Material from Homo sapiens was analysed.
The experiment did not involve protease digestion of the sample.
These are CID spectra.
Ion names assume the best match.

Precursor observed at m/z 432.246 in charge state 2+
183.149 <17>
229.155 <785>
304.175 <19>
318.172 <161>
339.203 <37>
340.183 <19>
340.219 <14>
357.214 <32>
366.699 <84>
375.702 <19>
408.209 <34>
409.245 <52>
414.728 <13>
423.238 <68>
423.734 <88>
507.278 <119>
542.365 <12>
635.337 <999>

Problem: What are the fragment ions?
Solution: 229.155 is y2, 357.214 is y3, 408.209 is b4, 507.278 is b5, 635.337 is b6, 318.172 is b6^2, 366.699 is b7^2, 339.203 is y3-18, 340.183 is y3-17, 423.238 is precursor-18^2, 423.734 is precursor-17^2

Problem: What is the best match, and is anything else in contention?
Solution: GRGHVQPI
Confidence: 98%

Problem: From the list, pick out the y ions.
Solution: y2 and y3.

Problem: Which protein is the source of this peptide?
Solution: Putative ribosomal protein eS26-like (RPS26P11, Q5JNZ5), residues 14 to 21 (other genes whose proteins hold it: 1).

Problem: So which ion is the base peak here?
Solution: The annotation at m/z 635.337 is b6, which stands for the first 6 residues (GRGHVQ), charge 1+.

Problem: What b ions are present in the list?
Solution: b4, b5, b6 and b7.